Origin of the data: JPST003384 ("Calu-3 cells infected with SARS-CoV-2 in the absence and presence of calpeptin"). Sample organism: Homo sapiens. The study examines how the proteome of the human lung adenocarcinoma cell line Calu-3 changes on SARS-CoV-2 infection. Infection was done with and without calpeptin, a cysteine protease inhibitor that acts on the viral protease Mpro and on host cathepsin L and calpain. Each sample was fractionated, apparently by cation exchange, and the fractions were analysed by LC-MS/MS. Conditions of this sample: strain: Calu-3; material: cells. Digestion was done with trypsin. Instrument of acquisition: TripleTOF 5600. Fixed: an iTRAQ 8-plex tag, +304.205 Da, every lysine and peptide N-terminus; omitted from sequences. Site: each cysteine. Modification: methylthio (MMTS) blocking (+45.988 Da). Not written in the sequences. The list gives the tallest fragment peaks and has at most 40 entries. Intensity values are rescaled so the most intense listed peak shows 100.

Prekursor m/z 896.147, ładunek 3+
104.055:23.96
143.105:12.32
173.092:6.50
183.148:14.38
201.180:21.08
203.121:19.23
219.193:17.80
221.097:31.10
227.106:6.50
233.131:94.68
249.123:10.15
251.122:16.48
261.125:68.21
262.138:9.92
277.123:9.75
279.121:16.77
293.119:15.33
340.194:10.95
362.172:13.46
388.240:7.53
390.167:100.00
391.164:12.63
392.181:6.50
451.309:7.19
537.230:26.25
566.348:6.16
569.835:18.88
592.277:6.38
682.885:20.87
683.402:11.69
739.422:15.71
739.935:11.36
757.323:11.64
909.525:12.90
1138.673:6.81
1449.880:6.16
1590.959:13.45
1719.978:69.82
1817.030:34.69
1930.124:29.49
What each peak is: immonium M = 104.055, y2 = 221.097, PYE internal = 390.167, b5++ = 569.835, b7++ = 682.885, b8++ = 739.422, y6 = 757.323, b5 = 1138.673, b9 = 1590.959, b10 = 1719.978, b11 = 1817.030, b12 = 1930.124
Best match: TNGKEPELLEPIPYEFMA
Estimated probability: 90%
Also possible: n/a
Calculated monoisotopic mass: 2685.4185 Da
Matched intensity: 44%
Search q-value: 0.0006
From protein: Large ribosomal subunit protein eL21 (RPL21, P46778)
Position in protein: 143-160
Protein's organism: Homo sapiens
Precursor neutral mass: 2685.419 Da
Order not shown by the fragments: T1-E5, P6-E7, P13-F16, M17-A18